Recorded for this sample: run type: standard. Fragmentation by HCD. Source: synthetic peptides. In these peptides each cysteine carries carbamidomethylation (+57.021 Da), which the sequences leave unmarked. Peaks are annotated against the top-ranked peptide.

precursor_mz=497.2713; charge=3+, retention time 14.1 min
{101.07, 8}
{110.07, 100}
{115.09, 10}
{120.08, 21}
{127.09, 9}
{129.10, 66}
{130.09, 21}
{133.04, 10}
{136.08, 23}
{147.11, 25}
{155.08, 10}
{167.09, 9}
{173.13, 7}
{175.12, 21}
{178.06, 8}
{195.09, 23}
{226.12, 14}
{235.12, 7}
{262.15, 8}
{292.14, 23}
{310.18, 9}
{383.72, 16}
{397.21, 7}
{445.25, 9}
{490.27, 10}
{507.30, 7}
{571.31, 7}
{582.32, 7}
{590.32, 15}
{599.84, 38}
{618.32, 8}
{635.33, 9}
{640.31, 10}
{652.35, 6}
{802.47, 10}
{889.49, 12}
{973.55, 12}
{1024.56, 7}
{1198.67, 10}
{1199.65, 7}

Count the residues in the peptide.
A total of 13 residues.

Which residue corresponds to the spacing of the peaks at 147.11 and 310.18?
The residue matching the gap of 163.07 is tyrosine (Y), residue mass 163.06.

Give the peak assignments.
110.07 = imm. H | 129.10 = y1-H2O | 599.84 = y10++ | 147.11 = y1 | 136.08 = imm. Y | 195.09 = internal GH | 292.14 = b3 | 130.09 = y1-NH3 | 226.12 = internal PQ | 973.55 = y8 | 1198.67 = y10 | 155.08 = b2 | 127.09 = a2 | 167.09 = internal GH-CO | 310.18 = y2 | 101.07 = imm. Q | 397.21 = y3 | 235.12 = internal HP

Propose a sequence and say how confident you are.
PGHPQALRVHSYK - 99%